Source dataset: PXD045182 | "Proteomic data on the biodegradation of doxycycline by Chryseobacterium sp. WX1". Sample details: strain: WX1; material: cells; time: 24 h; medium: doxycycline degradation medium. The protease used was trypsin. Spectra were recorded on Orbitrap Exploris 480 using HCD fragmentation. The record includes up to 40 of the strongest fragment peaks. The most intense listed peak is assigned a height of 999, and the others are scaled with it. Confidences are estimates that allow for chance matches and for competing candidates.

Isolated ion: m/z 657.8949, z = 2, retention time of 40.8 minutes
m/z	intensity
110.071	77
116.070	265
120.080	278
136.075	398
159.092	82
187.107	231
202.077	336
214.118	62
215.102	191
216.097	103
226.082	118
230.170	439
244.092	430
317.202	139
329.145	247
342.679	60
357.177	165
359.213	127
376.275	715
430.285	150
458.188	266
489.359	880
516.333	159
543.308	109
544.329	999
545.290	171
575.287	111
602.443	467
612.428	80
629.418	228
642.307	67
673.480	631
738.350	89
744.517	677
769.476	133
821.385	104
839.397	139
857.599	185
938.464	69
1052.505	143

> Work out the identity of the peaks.
376.28: y1 +K(tmt), 489.36: y2 +L, 602.44: y3 +I, 673.48: y4 +A, 744.52: y5 +A, 857.60: y6 +L, 215.10: b2 +DV, 329.15: b3 +N, 458.19: b4 +E, 642.31: b6 +LA, 187.11: a2, 214.12: int. VN, 216.10: int. NE-CO, 226.08: int. NE-H2O, 244.09: int. NE, 357.18: int. NEL, 230.17: whole tag

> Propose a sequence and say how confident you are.
DVNELAAILK(tmt)
Certainty: 99%

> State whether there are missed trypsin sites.
No.

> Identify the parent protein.
Large ribosomal subunit protein bL12 (rplL, A0A1N7LHC3, Chryseobacterium gambrini), residues 18 to 27 (shared; other genes: 1).

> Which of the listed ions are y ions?
y1, y2, y3, y4, y5 and y6.

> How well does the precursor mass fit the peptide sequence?
Error in ppm: -0.4 (calculated m/z 657.8952).